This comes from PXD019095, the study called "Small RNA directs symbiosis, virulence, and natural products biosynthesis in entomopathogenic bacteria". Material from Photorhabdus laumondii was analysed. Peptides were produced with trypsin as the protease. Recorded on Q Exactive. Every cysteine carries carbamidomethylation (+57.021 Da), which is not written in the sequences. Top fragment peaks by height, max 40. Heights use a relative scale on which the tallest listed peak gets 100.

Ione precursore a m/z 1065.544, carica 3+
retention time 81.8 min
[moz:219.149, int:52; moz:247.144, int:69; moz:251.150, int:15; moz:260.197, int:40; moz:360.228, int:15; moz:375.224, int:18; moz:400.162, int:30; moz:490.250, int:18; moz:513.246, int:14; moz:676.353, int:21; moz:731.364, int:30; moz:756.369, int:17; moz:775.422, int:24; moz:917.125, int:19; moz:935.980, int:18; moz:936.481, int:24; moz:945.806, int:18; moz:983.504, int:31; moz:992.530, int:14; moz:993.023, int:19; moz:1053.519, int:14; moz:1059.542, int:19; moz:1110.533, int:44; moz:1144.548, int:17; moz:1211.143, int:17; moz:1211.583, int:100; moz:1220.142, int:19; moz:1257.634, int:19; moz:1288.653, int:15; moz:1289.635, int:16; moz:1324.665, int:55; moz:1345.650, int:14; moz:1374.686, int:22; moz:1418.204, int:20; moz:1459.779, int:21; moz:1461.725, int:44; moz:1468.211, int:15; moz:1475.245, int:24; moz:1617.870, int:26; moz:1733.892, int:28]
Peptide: FVLSN[Deamidated]GHGSMLIYSLLHLTGYDVSVDDLK
How sure: 0.95
Could also be: none
Modified residues: deamidation on N5
Explained intensity: 83%
Bond coverage: 17 of 28
Protein match: Transketolase (tkt, A0A6L9JJE9)
Precursor neutral mass: 3193.610 Da
Order taken from the database: F1-V2, N5-G6, G8-L11, Y13-L16, Y21-D22, S24-V25, L28-K29
Fragment assignments: 1211.583 y11 | 247.144 b2 | 1324.665 y12 | 219.149 a2 | 1461.725 y13 | 1110.533 y10 | 260.197 y2 | 983.504 y27+++ | 731.364 y13++ | 1733.892 b16 | 936.481 b17++ M+1 | 775.422 y7 | 1374.686 y25++ | 676.353 y6 | 1418.204 y26++ | 1257.634 b12 | 1059.542 precursor-H2O+++ | 993.023 b18++ M+1 | 1220.142 y22++ | 945.806 y26+++ | 935.980 b17++ | 375.224 y3 | 490.250 y4 | 756.369 b7 | 1144.548 b11 | 1288.653 y23++ | 251.150 internal LH | 1468.211 b27++ | 360.228 b3 | 992.530 b18++ | 1053.519 y9